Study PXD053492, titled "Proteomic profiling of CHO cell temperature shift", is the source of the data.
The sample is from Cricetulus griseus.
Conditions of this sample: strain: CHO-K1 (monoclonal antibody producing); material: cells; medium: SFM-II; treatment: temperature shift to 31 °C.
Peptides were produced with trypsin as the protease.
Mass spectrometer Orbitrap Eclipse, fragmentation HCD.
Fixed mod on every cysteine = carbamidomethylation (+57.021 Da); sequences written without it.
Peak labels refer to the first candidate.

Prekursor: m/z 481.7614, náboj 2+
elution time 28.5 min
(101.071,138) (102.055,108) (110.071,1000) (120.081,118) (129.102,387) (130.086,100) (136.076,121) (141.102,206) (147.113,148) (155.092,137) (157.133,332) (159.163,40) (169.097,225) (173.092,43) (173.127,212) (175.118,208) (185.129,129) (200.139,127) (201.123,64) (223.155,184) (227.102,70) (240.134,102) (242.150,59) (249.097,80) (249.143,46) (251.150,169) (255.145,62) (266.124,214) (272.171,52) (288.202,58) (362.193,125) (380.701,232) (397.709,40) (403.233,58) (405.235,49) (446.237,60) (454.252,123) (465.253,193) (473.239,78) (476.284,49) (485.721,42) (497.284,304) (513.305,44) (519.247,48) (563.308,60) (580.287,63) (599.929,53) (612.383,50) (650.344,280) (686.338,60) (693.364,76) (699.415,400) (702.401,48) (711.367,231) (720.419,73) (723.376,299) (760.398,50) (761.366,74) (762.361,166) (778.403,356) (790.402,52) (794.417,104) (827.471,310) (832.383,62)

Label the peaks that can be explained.
175.118: y1
288.202: y2
476.284: y4
563.308: y5
650.344: y6
778.403: y7
185.129: b2
760.398: y7-H2O
380.701: y7-H2O++
157.133: a2
101.071: imm Q

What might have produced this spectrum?
AIQSSTSIR, probability 90%
Likely co-fragmented peptide: APAPEPGAPR, 2+, precursor 481.75. Ions: b2 169.097, b3 240.134, y2 272.171, y5 497.284, y7 723.376, y8 794.417